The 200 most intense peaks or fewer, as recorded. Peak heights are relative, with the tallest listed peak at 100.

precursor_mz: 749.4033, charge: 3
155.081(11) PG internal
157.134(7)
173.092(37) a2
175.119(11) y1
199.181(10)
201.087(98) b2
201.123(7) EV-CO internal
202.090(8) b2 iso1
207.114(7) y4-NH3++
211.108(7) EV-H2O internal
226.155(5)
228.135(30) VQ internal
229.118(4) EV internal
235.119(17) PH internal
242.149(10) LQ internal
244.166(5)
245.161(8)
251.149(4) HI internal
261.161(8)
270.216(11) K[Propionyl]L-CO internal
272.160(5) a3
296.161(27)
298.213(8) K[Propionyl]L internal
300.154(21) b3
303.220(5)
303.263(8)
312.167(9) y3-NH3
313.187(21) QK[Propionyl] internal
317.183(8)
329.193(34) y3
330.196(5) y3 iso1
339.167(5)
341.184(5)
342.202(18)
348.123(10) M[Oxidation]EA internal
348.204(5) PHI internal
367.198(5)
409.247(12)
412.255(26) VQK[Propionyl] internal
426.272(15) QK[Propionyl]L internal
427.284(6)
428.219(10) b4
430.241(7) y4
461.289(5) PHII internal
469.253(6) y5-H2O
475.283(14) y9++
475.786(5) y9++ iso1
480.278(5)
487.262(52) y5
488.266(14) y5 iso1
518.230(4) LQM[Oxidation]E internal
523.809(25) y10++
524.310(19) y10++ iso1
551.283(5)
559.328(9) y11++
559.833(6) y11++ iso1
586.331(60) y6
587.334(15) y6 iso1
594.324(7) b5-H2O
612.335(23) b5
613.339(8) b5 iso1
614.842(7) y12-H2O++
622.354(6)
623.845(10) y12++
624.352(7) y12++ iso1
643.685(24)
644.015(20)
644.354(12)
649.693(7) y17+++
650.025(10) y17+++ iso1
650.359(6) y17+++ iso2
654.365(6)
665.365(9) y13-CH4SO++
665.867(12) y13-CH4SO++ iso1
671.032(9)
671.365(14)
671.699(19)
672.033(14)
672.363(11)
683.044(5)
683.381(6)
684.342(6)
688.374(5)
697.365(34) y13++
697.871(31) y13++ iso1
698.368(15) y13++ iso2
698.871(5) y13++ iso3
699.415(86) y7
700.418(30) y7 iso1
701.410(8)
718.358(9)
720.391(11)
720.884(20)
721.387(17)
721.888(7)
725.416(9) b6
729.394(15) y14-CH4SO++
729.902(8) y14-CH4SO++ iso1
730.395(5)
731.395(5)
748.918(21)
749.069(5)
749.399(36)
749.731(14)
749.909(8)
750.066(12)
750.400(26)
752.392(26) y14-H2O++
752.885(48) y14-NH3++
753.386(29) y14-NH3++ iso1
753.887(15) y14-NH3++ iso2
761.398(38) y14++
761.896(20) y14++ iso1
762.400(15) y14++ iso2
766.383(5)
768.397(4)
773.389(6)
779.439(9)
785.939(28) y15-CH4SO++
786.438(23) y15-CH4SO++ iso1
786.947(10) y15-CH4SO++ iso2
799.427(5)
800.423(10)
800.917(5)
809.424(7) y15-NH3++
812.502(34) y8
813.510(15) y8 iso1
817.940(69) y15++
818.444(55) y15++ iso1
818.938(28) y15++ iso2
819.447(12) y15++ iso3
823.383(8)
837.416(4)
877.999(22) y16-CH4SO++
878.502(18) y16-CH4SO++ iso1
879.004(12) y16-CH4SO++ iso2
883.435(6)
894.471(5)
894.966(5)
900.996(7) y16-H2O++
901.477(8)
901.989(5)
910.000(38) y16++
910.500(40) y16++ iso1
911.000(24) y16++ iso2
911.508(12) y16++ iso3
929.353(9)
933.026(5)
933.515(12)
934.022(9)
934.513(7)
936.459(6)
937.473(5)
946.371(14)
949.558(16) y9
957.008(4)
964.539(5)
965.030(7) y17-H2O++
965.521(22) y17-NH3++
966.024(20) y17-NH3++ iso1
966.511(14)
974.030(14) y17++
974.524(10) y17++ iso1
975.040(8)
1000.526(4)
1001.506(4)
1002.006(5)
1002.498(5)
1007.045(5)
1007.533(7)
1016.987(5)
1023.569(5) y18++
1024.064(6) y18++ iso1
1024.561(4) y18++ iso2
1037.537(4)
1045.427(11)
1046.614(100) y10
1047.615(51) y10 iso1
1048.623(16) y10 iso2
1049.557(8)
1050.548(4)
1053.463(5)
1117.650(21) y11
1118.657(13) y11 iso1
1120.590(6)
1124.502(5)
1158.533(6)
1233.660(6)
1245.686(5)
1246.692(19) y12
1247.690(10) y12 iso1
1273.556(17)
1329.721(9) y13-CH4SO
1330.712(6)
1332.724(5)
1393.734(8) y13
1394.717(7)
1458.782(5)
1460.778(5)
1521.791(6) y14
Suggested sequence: AEVQK[Propionyl]LQM[Oxidation]EAPHIIVGTPGR
Confidence: 90%
Competing matches: n/a
Modifications: propionylation on K5 and oxidation on M8 | Elemental formula: C98H164N28O30S | Calculated mass: 2245.1889 Da | Precursor mass error: -0.4 ppm | Explained intensity: 71% | Backbone bonds with an ion: 17 of 19 | Protein's organism: Homo sapiens | Precursor neutral mass: 2245.188 Da | Stretches of unproven order: A1-E2, P18-G19

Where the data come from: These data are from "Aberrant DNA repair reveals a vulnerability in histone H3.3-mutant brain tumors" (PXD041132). Source species: Homo sapiens. Peptides were generated by digestion with trypsin. The instrument in this experiment was Q Exactive HF; ions were fragmented by HCD.